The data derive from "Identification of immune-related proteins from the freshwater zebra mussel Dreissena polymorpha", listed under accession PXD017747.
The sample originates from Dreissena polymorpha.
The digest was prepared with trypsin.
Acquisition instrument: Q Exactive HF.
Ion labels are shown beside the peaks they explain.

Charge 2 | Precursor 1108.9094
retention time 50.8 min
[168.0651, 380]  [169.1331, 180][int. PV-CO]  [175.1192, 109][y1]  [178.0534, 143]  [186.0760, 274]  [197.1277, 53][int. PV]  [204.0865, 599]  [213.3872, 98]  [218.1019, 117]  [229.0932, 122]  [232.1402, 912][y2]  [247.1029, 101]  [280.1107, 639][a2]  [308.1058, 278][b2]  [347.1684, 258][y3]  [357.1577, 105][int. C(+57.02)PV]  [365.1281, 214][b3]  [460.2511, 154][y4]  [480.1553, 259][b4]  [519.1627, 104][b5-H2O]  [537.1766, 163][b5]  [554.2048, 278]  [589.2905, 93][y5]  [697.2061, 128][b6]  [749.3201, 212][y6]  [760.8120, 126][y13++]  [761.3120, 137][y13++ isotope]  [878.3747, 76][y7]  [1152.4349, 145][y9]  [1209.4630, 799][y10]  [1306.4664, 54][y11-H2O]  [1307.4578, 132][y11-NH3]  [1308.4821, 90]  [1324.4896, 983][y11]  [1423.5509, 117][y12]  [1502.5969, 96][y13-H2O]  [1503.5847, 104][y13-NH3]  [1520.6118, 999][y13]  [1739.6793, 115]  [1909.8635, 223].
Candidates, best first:
1. C(+57.02)FGDGC(+57.02)PVN(+0.98)GC(+57.02)NEC(+57.02)EIDGR, 99%
Modified residues: carbamidomethylation on C1, carbamidomethylation on C6, deamidation on N9, carbamidomethylation on C11 and carbamidomethylation on C14
Precursor error: +0.7 ppm
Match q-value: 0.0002
Protein match: Uncharacterized protein (DPMN_031324, A0A9D4RH80)
Position in protein: 2003-2021
Neutral mass: 2215.804 Da
Order not shown by the fragments: C1-F2, C11-N12